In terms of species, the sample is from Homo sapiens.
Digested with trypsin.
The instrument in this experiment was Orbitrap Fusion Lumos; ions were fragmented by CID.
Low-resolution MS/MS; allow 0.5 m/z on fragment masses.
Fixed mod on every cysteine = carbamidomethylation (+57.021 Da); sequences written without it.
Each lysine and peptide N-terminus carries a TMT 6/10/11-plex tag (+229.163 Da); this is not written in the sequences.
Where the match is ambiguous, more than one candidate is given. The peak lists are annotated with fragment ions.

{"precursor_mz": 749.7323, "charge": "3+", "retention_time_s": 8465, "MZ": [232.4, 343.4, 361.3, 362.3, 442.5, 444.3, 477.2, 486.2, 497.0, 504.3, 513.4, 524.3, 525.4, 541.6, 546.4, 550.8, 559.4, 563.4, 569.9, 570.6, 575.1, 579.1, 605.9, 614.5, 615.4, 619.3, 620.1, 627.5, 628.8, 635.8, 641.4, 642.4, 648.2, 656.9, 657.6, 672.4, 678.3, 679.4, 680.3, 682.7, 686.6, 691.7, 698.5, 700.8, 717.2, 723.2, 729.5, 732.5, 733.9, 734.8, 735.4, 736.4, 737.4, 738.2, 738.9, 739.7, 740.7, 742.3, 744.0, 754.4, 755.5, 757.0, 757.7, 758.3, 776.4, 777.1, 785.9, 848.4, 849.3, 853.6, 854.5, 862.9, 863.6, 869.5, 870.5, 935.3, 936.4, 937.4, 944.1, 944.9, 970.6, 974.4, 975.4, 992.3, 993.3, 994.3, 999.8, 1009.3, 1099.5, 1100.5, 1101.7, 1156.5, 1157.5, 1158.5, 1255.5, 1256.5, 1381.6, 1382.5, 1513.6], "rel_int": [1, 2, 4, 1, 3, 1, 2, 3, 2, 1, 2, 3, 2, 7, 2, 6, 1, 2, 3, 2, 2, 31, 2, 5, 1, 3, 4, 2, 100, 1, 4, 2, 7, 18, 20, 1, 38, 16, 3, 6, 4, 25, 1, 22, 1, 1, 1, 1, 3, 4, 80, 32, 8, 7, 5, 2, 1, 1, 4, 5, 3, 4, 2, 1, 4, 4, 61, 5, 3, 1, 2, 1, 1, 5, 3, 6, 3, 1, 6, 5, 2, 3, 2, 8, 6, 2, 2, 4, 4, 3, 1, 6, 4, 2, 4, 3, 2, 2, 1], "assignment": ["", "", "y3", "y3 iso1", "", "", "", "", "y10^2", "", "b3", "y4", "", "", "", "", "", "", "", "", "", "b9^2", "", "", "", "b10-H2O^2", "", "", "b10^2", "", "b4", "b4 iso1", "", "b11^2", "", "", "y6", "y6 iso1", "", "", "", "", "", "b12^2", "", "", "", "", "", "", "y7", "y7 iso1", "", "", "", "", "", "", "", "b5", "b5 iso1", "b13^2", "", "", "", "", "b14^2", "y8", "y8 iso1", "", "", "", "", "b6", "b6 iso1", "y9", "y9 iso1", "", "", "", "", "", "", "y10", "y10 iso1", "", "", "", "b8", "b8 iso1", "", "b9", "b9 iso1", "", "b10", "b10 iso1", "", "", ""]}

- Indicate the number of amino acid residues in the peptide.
  The peptide has 20 residues.

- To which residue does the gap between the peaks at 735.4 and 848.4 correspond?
  Gap of 113.0 observed, consistent with residue mass 113.1 for leucine or isoleucine (L/I).

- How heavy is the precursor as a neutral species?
  Take the m/z, subtract 1.00728, multiply what remains by 3, and you get 2246.175 Da.

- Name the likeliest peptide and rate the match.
  LVAQLDTEGVGSLGPGYEGR, 0.99